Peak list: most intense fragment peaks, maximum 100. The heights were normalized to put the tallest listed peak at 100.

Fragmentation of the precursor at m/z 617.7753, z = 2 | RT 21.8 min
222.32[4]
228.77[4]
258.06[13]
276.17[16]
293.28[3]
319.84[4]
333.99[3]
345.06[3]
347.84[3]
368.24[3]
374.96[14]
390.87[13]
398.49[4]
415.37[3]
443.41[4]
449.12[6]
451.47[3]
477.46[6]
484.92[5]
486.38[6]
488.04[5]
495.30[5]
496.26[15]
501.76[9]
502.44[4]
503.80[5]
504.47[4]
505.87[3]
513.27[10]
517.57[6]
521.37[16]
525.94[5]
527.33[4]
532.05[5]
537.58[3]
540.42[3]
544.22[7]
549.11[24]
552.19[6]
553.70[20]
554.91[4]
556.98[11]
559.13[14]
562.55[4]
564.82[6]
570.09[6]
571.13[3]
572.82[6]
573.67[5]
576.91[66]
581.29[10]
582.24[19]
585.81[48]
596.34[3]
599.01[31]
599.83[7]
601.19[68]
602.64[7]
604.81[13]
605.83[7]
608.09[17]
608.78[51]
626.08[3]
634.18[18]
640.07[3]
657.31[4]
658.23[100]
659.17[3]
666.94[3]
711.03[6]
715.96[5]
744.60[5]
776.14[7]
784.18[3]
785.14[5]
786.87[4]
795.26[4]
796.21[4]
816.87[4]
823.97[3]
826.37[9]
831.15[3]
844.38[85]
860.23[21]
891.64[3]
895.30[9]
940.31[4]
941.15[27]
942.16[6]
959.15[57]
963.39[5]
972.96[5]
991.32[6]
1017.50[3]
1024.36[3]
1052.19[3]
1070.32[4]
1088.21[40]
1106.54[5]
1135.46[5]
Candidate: AGDM[+15.9949]WGPEVEK, probability 99%
PTMs: oxidation on M4; Chemical formula: C53H79N13O19S; Theoretical neutral mass: 1233.5336 Da; Explained intensity: 60%; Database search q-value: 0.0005; Measured neutral mass: 1233.536 Da
Labelled peaks:
658.23 → y6
844.38 → y7
601.19 → y5
576.91 → b5
959.15 → b9
608.78 → parent-H2O++
1088.21 → b10
941.15 → b9-H2O
549.11 → a5
860.23 → b8
553.70 → y9++
582.24 → y10++
634.18 → b6
276.17 → y2
496.26 → y8++
559.13 → b5-H2O
374.96 → y3
258.06 → y2-H2O
390.87 → b4
826.37 → y7-H2O
942.16 → b9-H2O M+1
991.32 → y8
1070.32 → b10-H2O
659.17 → y6 M+1

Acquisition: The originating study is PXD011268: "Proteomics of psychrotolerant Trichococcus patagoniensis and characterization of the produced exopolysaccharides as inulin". Sampled organism(s): Trichococcus patagoniensis. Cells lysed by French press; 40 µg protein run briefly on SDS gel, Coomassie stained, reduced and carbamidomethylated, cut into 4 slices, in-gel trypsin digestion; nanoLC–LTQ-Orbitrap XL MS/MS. Protein cleavage by trypsin. Frag. method: CID. Expect fragment mass errors of up to 0.5 m/z.